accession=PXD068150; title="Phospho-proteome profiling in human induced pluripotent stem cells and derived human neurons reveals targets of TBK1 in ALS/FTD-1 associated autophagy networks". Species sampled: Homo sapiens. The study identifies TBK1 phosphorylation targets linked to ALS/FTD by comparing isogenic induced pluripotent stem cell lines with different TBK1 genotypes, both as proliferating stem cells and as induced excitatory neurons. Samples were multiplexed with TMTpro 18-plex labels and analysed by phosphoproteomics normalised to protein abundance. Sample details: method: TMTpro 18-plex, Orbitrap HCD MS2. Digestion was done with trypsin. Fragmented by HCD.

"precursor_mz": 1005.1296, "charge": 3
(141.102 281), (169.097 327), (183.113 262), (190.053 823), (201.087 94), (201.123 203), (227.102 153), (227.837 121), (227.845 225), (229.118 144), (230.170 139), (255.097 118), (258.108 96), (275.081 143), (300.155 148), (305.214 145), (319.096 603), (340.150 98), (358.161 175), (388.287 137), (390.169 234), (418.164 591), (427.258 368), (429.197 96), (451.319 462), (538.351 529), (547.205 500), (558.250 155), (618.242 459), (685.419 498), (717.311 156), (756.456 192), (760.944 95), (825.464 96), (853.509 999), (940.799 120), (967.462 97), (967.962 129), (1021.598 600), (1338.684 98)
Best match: (ac)-M(ox)EVEAVC(cam)GGAGEVEAQDSDPAPAFSK(tmtpro) (prob. 0.99)
Modified residues: acetylation on the N-terminus, oxidation on M1, carbamidomethylation on C7 and a TMTpro tag on K26; Formula: C120[13C]7H198N30[15N]2O48S2; Calculated monoisotopic mass: 3012.3653 Da; Error: +0.5 ppm; Bond coverage: 13 of 25; Protein: Replication factor C subunit 2 (RFC2, P35250); Precursor neutral mass: 3012.367 Da; Residues whose order the peaks leave open: C7-Q16, D17-D19, P20-A21
Peak assignments:
mz,ion
451.319,y1
538.351,y2
685.419,y3
756.456,y4
853.509,y5
427.258,y5^2
1021.598,y7
1338.684,y10
190.053,b1
319.096,b2
418.164,b3
547.205,b4
618.242,b5
717.311,b6
967.962,y16-17^2
255.097,b2-64
390.169,a3
141.102,internal PA-28
169.097,internal PA
201.087,internal EA
201.123,internal EV-28
229.118,internal EV
258.108,internal AGE
275.081,internal C(cam)GG
300.155,internal VEA
340.150,internal EVE-18
358.161,internal EVE
429.197,internal EVEA
305.214,whole tag